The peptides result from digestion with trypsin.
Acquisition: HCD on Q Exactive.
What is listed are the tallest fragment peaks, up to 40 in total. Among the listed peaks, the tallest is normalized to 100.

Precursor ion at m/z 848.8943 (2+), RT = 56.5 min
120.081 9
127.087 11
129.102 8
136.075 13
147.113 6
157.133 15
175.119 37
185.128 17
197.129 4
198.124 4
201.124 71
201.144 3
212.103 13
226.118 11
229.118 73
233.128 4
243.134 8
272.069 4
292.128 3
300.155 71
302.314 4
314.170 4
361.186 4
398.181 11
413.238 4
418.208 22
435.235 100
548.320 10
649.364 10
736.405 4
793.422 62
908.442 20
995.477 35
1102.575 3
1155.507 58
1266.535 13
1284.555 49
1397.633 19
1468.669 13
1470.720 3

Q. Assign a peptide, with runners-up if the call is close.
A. DIALEC(cam)SDGSTIPYR
Certainty: confident, 99%

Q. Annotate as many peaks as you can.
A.
y1: 175.119
y3: 435.235
y4: 548.320
y5: 649.364
y6: 736.405
y7: 793.422
y8: 908.442
y9: 995.477
y10: 1155.507
y11: 1284.555
y12: 1397.633
y13: 1468.669
b2: 229.118
b3: 300.155
b4: 413.238
y3-NH3: 418.208
y11-H2O: 1266.535
a2: 201.124
int. IA-CO: 157.133
int. IA: 185.128
int. LE: 243.134
int. ALE: 314.170
Imm-Y: 136.075

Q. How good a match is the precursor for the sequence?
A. Calculation gives m/z 848.8960, hence an error of -2.0 ppm.

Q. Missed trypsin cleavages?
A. Zero missed sites.

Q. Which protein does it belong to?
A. Mucin-19 (Muc19, Q6PZE0), residues 7491 to 7505.